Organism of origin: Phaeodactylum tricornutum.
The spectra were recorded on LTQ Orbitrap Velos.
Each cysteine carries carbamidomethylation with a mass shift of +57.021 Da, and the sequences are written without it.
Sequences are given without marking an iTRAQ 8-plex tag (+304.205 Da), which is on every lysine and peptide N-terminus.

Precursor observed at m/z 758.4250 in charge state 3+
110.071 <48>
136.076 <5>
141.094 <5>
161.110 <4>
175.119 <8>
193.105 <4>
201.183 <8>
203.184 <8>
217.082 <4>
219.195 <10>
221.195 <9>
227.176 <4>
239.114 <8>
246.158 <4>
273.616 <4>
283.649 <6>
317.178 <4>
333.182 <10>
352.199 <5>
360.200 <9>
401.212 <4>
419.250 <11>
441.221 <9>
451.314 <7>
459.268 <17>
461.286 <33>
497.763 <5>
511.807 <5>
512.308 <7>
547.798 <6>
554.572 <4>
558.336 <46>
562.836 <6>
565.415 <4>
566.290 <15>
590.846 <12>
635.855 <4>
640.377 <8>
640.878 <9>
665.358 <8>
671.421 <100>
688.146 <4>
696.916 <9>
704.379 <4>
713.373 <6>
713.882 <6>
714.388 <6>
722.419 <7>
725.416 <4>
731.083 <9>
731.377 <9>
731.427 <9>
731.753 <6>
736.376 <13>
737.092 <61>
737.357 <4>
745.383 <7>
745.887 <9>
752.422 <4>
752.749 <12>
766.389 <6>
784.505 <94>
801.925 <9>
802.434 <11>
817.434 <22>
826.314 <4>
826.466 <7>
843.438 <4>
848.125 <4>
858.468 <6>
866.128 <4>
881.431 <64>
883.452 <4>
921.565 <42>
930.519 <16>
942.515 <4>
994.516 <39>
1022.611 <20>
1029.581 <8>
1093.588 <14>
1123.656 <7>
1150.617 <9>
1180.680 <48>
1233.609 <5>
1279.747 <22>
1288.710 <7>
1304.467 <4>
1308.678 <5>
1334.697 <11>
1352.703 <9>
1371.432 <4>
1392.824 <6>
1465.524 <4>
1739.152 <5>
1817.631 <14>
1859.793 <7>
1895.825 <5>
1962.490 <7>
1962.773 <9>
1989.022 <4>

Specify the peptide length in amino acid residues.
18 residues long.

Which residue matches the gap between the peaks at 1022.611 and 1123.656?
Delta = 101.045; match: threonine (T) (residue mass 101.048).

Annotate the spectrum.
110.071: immonium H | 175.119: y1 | 217.082: int(TD) | 239.114: int(TH) | 246.158: y2 | 352.199: int(THL) | 360.200: y3 | 419.250: b1 | 459.268: y4 | 461.286: y8++ | 511.807: y9++ | 512.308: y9++ isotope | 566.290: b2 | 590.846: y11++ | 640.377: y12++ | 640.878: y12++ isotope | 665.358: b3 | 671.421: y6 | 696.916: y13++ | 736.376: b11-H2O++ | 737.092: parent-CH4SO+++ | 745.383: b11++ | 745.887: b11++ isotope | 752.422: parent-H2O+++ | 752.749: parent-NH3+++ | 784.505: y7 | 801.925: b12++ | 802.434: b12++ isotope | 817.434: b5-CH4SO | 881.431: b5 | 921.565: y8 | 930.519: b6-CH4SO | 994.516: b6 | 1022.611: y9 | 1029.581: b7-CH4SO | 1093.588: b7 | 1123.656: y10 | 1150.617: b8 | 1180.680: y11 | 1279.747: y12 | 1288.710: b10-CH4SO | 1334.697: b10-H2O | 1352.703: b10 | 1392.824: y13

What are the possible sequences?
1) NM[Oxidation]VTDIVGTTHLVIVNAR (strong)
2) NM[Oxidation]VTDIVGTTHLIVVNAR (very weak)